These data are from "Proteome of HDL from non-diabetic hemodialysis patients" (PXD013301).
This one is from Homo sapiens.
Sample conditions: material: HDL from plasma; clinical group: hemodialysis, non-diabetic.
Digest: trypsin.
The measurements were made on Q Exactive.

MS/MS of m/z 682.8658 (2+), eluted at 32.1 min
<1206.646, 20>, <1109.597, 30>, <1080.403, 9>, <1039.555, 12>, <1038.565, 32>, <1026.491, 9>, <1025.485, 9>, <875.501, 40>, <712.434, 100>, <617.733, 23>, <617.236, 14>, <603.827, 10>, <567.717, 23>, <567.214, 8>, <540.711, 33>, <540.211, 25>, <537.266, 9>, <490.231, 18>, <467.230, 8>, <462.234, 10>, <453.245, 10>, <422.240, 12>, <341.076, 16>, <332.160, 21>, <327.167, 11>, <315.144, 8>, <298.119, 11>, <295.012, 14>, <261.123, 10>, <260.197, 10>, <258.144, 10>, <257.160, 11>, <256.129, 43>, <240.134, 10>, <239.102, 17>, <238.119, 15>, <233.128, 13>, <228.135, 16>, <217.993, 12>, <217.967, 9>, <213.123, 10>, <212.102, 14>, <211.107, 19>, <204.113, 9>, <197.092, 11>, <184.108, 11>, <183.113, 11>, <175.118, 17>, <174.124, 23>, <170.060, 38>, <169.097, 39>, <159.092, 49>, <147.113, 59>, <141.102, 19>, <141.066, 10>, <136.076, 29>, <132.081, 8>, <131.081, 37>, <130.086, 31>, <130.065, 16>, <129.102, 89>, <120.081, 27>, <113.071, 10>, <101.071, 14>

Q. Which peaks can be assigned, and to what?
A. [(129.10, "y1-18"), (130.09, "y1-17"), (131.08, "a1"), (136.08, "Y immonium"), (147.11, "y1"), (228.14, "a2"), (238.12, "b2-18"), (256.13, "b2"), (260.20, "y2"), (327.17, "b3"), (332.16, "int. PAY"), (453.25, "int. PNAGL"), (462.23, "a4"), (490.23, "b4"), (603.83, "y11^2"), (712.43, "y7"), (875.50, "y8"), (1038.57, "y9"), (1109.60, "y10"), (1206.65, "y11")]

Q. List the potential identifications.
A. (cam)-TPAYYPNAGLIK
ID confidence: 85%
Other candidates: none of these 15%

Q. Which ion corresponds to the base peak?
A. That peak, m/z 712.434, is y7: the last 7 residues (PNAGLIK), charge 1+.

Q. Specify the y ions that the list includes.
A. y1, y2, y7, y8, y9, y10 and y11.

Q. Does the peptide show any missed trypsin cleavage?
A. No missed sites.

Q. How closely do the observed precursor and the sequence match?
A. Taking 682.8641 as the calculated m/z, the error equals +2.5 ppm.